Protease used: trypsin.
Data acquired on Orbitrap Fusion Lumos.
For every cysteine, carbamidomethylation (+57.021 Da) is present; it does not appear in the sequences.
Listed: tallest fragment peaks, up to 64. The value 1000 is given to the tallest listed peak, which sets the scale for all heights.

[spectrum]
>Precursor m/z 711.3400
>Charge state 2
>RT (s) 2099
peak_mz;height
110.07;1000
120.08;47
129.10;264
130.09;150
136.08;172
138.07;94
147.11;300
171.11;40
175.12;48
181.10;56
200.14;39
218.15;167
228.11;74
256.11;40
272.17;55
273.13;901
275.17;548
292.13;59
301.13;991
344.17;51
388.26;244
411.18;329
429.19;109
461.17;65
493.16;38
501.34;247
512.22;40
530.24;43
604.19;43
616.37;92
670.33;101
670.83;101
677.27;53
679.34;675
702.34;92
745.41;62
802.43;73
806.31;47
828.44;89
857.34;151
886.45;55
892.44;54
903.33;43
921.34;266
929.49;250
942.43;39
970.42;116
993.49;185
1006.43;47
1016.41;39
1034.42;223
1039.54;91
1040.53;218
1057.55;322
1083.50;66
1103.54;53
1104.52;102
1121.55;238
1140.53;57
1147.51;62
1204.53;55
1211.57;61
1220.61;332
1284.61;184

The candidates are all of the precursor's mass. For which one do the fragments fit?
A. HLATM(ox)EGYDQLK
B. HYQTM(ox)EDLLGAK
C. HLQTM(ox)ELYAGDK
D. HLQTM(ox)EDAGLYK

B, namely HYQTM(ox)EDLLGAK. Count of matched b and y ions: 4 for A, 21 for B, 4 for C and 3 for D.

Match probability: 0.99
Assignments: imm H = 110.07, y(1)-H2O = 129.10, y(1)-NH3 = 130.09, imm Y = 136.08, y(1) = 147.11, int. LG = 171.11, y(2)-H2O = 200.14, y(2) = 218.15, a(2) = 273.13, y(3) = 275.17, int. YQ = 292.13, b(2) = 301.13, y(4) = 388.26, b(3)-H2O = 411.18, b(3) = 429.19, b(7)++ = 461.17, int. TM(ox)ED = 493.16, y(5) = 501.34, b(4)-H2O = 512.22, b(4) = 530.24, y(6) = 616.37, b(5) = 677.27, precursor-CH4SO++ = 679.34, precursor-H2O++ = 702.34, y(7) = 745.41, b(6) = 806.31, y(8)-CH4SO = 828.44, b(7)-CH4SO = 857.34, y(8) = 892.44, b(7)-H2O = 903.33, b(7) = 921.34, y(9)-CH4SO = 929.49, b(8)-CH4SO = 970.42, y(9) = 993.49, a(8) = 1006.43, b(8)-H2O = 1016.41, b(8) = 1034.42, y(10)-CH4SO = 1057.55, b(9)-CH4SO = 1083.50, y(10)-H2O = 1103.54, y(10)-NH3 = 1104.52, y(10) = 1121.55, b(10)-CH4SO = 1140.53, b(9) = 1147.51, b(10) = 1204.53, b(11)-CH4SO = 1211.57, y(11)-CH4SO = 1220.61, y(11) = 1284.61